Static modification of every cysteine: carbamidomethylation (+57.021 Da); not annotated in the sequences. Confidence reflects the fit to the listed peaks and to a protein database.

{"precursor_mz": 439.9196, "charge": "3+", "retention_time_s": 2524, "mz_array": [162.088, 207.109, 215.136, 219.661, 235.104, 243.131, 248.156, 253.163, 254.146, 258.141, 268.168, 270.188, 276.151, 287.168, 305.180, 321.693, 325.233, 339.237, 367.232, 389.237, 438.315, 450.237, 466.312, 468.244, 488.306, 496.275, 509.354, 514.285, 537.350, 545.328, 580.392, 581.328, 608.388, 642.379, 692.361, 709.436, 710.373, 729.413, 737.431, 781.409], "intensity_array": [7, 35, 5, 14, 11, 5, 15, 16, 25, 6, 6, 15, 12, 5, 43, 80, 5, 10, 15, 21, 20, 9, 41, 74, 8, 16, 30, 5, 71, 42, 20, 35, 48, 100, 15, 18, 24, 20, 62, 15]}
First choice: LRPVAAEIYGTK
Assignment confidence: confident, 99%
Other possibilities: n/a
Mods: none
Monoisotopic mass: 1316.7452 Da
Matched intensity: 56%
Bonds covered: 8 of 11
Measured neutral mass: 1316.737 Da
Matched peaks:
  248.16 y(2)
  253.16 b(2)-NH3
  270.19 b(2)
  287.17 y(3)-H2O
  305.18 y(3)
  438.32 a(4)
  450.24 y(4)-H2O
  466.31 b(4)
  468.24 y(4)
  509.35 a(5)
  537.35 b(5)
  580.39 a(6)
  581.33 y(5)
  608.39 b(6)
  692.36 y(6)-H2O
  709.44 a(7)
  710.37 y(6)
  737.43 b(7)
  781.41 y(7)

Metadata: Proteins were proteolysed with trypsin. The instrument was impact II.